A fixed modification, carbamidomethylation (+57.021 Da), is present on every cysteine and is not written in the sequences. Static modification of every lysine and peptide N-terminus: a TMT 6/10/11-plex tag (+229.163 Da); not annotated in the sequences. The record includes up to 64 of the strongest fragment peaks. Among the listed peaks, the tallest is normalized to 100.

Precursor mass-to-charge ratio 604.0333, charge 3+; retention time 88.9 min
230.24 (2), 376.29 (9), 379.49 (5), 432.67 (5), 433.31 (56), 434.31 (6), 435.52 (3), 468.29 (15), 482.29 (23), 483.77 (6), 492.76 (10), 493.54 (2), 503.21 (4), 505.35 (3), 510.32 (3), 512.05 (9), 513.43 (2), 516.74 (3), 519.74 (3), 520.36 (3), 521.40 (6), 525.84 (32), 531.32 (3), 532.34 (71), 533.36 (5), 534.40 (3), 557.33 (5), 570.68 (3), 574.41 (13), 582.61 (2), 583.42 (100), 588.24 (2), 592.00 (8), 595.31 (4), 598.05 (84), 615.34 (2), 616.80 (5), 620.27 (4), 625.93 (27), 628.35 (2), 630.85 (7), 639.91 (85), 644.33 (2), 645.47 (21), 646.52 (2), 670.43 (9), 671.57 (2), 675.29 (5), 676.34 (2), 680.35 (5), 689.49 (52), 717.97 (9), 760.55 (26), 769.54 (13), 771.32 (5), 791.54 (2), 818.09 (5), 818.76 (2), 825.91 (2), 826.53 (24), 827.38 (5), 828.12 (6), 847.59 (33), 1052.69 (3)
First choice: EVVIVGHSDIVGK (prob. 99%)
Chemical formula: C76[13C]8H142N18[15N]2O23
Theoretical neutral mass: 1809.0766 Da
Precursor error: +0.8 ppm
Intensity explained: 79%
Bond coverage: 10 of 12
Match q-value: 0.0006
From protein: Bifunctional protein FolD (PAPYR_2026, A0ABQ8UQM9)
Position in protein: 175-187
Observed mass: 1809.078 Da
Residues the ladder does not order: E1-V3
Ions assigned: 376.29 (y1 +K); 433.31 (y2 +G); 532.34 (y3 +V); 645.47 (y4 +I); 760.55 (y5 +D); 847.59 (y6 +S); 492.76 (y7(2+) +H); 521.40 (y8(2+) +G); 557.33 (b3 +EVV); 670.43 (b4 +I); 769.54 (b5 +V); 826.53 (b6 +G); 482.29 (b7(2+) +H); 525.84 (b8(2+) +S); 583.42 (b9(2+) +D); 639.91 (b10(2+) +I); 689.49 (b11(2+) +V); 574.41 (b9-H2O(2+)); 598.05 (p-H2O(3+)); 434.31 (y2 M+1); 533.36 (y3 M+1); 646.52 (y4 M+1); 671.57 (b4 M+1); 827.38 (b6 M+1)

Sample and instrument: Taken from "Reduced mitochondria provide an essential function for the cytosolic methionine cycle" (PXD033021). Organism(s): Paratrimastix pyriformis. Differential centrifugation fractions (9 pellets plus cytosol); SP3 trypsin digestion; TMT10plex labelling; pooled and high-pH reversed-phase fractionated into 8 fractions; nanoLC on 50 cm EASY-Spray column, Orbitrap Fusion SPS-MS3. Conditions of this sample: material: cells; tmt channels: differential centrifugation subcellular fractions (LOPIT). Enzyme used for proteolysis: trypsin. Spectra from Orbitrap Fusion, fragmentation method CID. Fragment m/z values are accurate only to about 0.5.